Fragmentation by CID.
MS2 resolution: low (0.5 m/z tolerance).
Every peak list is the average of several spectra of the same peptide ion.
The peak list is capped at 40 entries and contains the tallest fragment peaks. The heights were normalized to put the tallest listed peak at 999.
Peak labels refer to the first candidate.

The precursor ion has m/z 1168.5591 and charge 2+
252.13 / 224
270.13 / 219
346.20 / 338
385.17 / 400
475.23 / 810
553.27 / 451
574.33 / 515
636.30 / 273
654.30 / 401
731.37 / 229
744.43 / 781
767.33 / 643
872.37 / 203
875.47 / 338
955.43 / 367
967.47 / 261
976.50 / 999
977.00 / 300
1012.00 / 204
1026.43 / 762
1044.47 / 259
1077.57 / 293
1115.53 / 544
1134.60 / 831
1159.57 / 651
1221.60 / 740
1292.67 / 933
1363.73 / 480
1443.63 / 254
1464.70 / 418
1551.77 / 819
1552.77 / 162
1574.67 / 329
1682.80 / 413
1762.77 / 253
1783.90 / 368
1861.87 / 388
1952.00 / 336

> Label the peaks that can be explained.
y3 = 346.20, b4 = 385.17, y4 = 475.23, b6 = 553.27, y5 = 574.33, b7-H2O = 636.30, b7 = 654.30, y7 = 744.43, b8-H2O = 767.33, b9 = 872.37, y8 = 875.47, b10-H2O = 955.43, y20-H2O^2+ = 967.47, y9 = 976.50, y21^2+ = 1012.00, b11-H2O = 1026.43, b11 = 1044.47, y10 = 1077.57, b12 = 1115.53, y11 = 1134.60, precursor-H2O^2+ = 1159.57, y12 = 1221.60, y13 = 1292.67, y14 = 1363.73, b16-H2O = 1443.63, y15 = 1464.70, y16 = 1551.77, y16 iso1 = 1552.77, b17-H2O = 1574.67, y17 = 1682.80, b19 = 1762.77, y18 = 1783.90, b20 = 1861.87, y20 = 1952.00

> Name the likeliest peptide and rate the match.
1. Q[Gln->pyro-Glu]TTAPATMSTAASGTTMGLVEQAK (99%)